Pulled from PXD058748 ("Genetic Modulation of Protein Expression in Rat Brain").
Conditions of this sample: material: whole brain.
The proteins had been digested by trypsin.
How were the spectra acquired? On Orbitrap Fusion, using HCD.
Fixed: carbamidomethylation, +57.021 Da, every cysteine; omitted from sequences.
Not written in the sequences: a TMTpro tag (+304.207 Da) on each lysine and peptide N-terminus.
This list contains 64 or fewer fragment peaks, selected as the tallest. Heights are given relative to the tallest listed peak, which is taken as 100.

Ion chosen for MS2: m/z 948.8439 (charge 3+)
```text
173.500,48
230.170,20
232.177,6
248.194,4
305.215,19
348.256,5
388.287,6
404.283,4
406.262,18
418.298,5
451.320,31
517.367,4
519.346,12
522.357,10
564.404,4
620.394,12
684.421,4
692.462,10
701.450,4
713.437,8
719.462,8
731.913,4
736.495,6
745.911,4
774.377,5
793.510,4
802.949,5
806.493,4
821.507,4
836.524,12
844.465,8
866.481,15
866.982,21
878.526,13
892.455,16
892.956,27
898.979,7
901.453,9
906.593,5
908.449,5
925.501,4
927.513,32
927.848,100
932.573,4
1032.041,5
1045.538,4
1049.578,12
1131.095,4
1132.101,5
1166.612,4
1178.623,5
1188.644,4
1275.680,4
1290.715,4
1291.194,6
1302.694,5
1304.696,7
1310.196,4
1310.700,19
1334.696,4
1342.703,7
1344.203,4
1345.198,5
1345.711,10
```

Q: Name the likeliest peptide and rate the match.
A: TITVSQDEGVRPSTTM[Oxidation]EGLAK (0.99)

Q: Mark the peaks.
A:
ion	m/z
cleaved tag	305.215
b1+	406.262
y1+	451.320
b2+	519.346
y2+	522.357
b3+	620.394
y4+	692.462
b4-H2O+	701.450
b4+	719.462
b11++	745.911
b5+	806.493
y5+	821.507
p-CH4SO+++	927.513
p-CH4SO+++ M+1	927.848
b7+	1049.578
b8+	1178.623
y10-CH4SO+	1290.715